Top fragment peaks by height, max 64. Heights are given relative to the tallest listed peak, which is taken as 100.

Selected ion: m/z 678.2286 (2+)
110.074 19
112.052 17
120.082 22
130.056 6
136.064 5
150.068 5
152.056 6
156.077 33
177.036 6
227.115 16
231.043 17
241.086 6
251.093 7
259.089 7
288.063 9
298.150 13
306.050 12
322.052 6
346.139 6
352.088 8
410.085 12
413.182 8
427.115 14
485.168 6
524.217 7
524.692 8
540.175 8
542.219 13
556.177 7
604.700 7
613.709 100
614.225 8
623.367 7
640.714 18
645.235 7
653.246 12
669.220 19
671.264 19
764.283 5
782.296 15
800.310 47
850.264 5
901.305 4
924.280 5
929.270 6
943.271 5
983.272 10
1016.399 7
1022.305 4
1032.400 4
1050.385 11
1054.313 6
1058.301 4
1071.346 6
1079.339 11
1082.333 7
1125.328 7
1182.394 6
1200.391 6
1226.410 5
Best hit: FC[+305.0682]EEEDAAH (high, 90%)
Mods: glutathionylation on C2
Monoisotopic mass: 1354.4442 Da
Bonds covered: 8 of 8
Measured neutral mass: 1354.443 Da
Peak annotations:
800.310,y7
156.077,y1
120.082,Imm-F
110.074,Imm-H
669.220,precursor-H2O++
671.264,y6
227.115,y2
782.296,y7-H2O
298.150,y3
542.219,y5
653.246,y6-H2O
413.182,y4
524.217,y5-H2O
604.700,y8++
1182.394,b8-H2O
1200.391,b8
943.271,b5
1058.301,b6

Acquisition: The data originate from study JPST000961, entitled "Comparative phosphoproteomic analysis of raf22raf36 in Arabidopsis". The sample under study is from Arabidopsis thaliana. Digestion: trypsin. The instrument used was TripleTOF 5600.